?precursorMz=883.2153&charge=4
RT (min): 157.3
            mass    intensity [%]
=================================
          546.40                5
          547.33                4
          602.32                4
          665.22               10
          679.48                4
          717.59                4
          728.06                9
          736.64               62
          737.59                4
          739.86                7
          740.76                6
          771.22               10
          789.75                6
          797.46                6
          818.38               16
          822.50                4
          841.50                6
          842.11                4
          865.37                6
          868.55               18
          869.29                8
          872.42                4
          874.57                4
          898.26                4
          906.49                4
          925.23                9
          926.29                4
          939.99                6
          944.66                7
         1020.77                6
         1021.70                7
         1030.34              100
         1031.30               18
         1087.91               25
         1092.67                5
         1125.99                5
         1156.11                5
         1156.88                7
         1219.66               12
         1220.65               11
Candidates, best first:
#1 [TMT6plex]-QFC[Carbamidomethyl]LQNAQHDPLLTGVSSSTNPFRPQ[Deamidated]K[TMT6plex] 85%
#2 [TMT6plex]-QFC[Carbamidomethyl]LQNAQHDPLLTGVSSSTN[Deamidated]PFRPQK[TMT6plex] 10%
The peaks do not settle the modification site.
Mods: a TMT 6/10/11-plex tag on the N-terminus, carbamidomethylation on C3, deamidation on Q26 and a TMT 6/10/11-plex tag on K27
Calculated monoisotopic mass: 3528.8189 Da
Precursor mass error: +3.7 ppm
Share of listed intensity explained: 67%
Backbone bonds with an ion: 9 of 26
Neutral mass: 3528.832 Da
Residues whose order the peaks leave open: Q1-C3, L4-Q5, N6-Q8, P11-L12, G15-R24, P25-K27
Annotated peaks for the leading candidate: 602.32 = y3 +PQ[Deamidated]K[TMT6plex], 818.38 = y13²⁺, 868.55 = y14²⁺ +T, 925.23 = y15²⁺ +L, 1030.34 = y17²⁺ +PL, 1087.91 = y18²⁺ +D, 1156.11 = y19²⁺ +H, 771.22 = y19³⁺, 665.22 = b3 +[TMT6plex]-QFC[Carbamidomethyl], 906.49 = b5 +LQ, 1219.66 = b8 +NAQ, 736.64 = b10²⁺ +HD, 841.50 = b12²⁺ +PL, 898.26 = b13²⁺ +L, 1220.65 = b8+i

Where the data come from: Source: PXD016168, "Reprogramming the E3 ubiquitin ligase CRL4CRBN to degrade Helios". organism=Homo sapiens. Experimental condition: run type: fraction series; strain: Jurkat; material: cells; health: T-cell acute lymphoblastic leukemia cell line; time: 4 hours; tmt channels: vehicle (DMSO) x3, ALV1 1 µM, ALV2 1 µM; fraction: 13. Proteins were proteolysed with trypsin. The instrument in this experiment was Orbitrap Fusion Lumos; ions were fragmented by CID. Fragments were measured at unit resolution, so match them within 0.5 m/z.